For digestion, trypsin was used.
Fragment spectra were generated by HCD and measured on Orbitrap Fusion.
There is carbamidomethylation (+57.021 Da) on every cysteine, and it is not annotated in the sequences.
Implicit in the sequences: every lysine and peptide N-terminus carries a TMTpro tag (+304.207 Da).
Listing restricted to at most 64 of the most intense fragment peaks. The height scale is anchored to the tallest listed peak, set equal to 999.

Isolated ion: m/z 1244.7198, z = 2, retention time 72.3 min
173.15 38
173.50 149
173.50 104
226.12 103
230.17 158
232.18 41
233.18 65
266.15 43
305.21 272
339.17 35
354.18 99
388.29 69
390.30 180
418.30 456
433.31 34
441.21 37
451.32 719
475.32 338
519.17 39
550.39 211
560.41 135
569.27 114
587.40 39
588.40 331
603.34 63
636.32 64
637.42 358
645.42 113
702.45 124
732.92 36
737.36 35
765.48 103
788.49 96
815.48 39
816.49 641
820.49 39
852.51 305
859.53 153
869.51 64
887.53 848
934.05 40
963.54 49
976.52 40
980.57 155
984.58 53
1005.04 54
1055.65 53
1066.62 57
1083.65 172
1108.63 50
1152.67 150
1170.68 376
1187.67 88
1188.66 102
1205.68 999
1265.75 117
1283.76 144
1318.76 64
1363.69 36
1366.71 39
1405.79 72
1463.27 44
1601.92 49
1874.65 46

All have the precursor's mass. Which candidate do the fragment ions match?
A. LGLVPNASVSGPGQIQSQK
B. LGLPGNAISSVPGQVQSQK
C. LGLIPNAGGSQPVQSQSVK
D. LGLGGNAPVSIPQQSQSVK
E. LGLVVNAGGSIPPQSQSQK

Choice D, LGLGGNAPVSIPQQSQSVK. Count of matched b and y ions: 4 for A, 4 for B, 9 for C, 22 for D and 4 for E.

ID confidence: 99%
What each peak is: 451.32 y1; 550.39 y2; 637.42 y3; 765.48 y4; 852.51 y5; 980.57 y6; 1108.63 y7; 1205.68 y8; 1318.76 y9; 1405.79 y10; 1601.92 y12; 418.30 b1; 475.32 b2; 588.40 b3; 645.42 b4; 702.45 b5; 816.49 b6; 887.53 b7; 984.58 b8; 1083.65 b9; 1170.68 b10; 1283.76 b11; 433.31 y1-H2O; 963.54 y6-NH3; 1187.67 y8-H2O; 1188.66 y8-NH3; 869.51 b7-H2O; 1066.62 b9-NH3; 1152.67 b10-H2O; 1265.75 b11-H2O; 390.30 a1; 560.41 a3; 788.49 a6; 859.53 a7; 1055.65 a9; 226.12 int(PQ); 354.18 int(PQQ); 441.21 int(PQQS); 569.27 int(PQQSQ); 305.21 cleaved tag